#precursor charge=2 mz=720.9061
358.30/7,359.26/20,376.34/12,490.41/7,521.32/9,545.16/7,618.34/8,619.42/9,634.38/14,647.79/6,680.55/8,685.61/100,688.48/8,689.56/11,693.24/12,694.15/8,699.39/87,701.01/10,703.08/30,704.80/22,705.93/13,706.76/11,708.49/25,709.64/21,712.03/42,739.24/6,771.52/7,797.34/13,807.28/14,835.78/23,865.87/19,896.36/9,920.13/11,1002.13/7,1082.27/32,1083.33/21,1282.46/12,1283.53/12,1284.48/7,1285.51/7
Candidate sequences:
1. (+229.16)-QYLYVADLAR 99%
PTMs: a TMT 6/10/11-plex tag on the N-terminus; Elemental formula: C64[13C]4H106N15[15N]O18; Error: +0.1 ppm; Matched intensity: 24%; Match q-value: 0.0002; From protein: SID1 transmembrane family member 2 (SIDT2, Q8NBJ9); Taxon: Homo sapiens
Explained peaks: 358.30: b1 | 359.26: y3 | 521.32: b2 | 545.16: y5 | 634.38: b3 | 712.03: p-18^2 | 797.34: b4 | 807.28: y7 | 896.36: b5 | 1082.27: b7

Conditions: The sample originates from Homo sapiens. The sample: run type: fraction series; material: hiPSC-derived pancreatic endocrine cells and adult pancreatic islets (mixed in TMT pool); extract: basic pH reversed-phase peptide fraction. Protease for the digest: trypsin. Mass spectrometer Orbitrap Fusion, fragmentation CID. MS2 resolution: low (0.5 m/z tolerance).